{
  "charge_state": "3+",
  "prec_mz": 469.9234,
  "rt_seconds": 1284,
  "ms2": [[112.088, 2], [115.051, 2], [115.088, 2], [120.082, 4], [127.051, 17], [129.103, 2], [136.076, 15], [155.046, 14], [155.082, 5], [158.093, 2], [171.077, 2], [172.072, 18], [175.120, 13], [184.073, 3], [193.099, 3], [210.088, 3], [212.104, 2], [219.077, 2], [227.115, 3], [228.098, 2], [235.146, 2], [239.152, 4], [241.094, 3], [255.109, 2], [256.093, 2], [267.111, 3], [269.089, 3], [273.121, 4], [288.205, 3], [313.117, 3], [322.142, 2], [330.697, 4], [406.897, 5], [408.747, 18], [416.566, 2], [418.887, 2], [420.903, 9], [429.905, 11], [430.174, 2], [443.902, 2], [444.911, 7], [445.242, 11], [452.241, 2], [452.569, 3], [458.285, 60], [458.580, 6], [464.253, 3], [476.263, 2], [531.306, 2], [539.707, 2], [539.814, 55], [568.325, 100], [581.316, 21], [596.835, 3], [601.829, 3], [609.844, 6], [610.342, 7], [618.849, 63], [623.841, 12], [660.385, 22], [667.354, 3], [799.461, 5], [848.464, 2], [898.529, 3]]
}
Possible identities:
1. GNTGYVRPQFIR (very high)
Mods: none | Chemical formula: C63H98N20O17 | Monoisotopic mass: 1406.7419 Da | Precursor mass error: +4.6 ppm | Intensity explained: 71% | Bond coverage: 8 of 11 | Protein match: Ferredoxin (SAMN02745219_02238, A0A1M6I7X9) | Residues: 51-62 | Precursor neutral mass: 1406.748 Da | Stretches of unproven order: G1-N2, P8-F10
Matched peaks: R-NH3 immonium (112.088) | F immonium (120.082) | Y immonium (136.076) | b2-NH3 (155.046) | y1-NH3 (158.093) | b2 (172.072) | y1 (175.120) | b3-H2O (255.109) | b3-NH3 (256.093) | b3 (273.121) | y2 (288.205) | b4-NH3 (313.117) | internal TGY (322.142) | y5²⁺ (330.697) | y6²⁺ (408.747) | y7²⁺ (458.285) | internal GYVR (476.263) | y8²⁺ (539.814) | y9²⁺ (568.325) | y10-H2O²⁺ (609.844) | y10-NH3²⁺ (610.342) | y10²⁺ (618.849) | y5 (660.385) | y11-NH3²⁺ (667.354) | y6-NH3 (799.461) | y7-NH3 (898.529)

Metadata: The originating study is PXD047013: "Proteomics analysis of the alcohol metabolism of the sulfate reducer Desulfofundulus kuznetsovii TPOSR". Origin (species): Desulfofundulus sp. TPOSR. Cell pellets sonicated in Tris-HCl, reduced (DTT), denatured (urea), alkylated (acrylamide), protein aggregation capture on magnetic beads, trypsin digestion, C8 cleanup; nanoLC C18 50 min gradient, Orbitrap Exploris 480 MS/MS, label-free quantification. Recorded for this sample: strain: TPOSR (DSM 110707); genome: GCF_011393055.1; material: cells; treatment: lactate (20 mM) as electron donor; time: mid-exponential phase. The protein sample was treated with trypsin for digestion. Data were collected with HCD fragmentation on Orbitrap Exploris 480.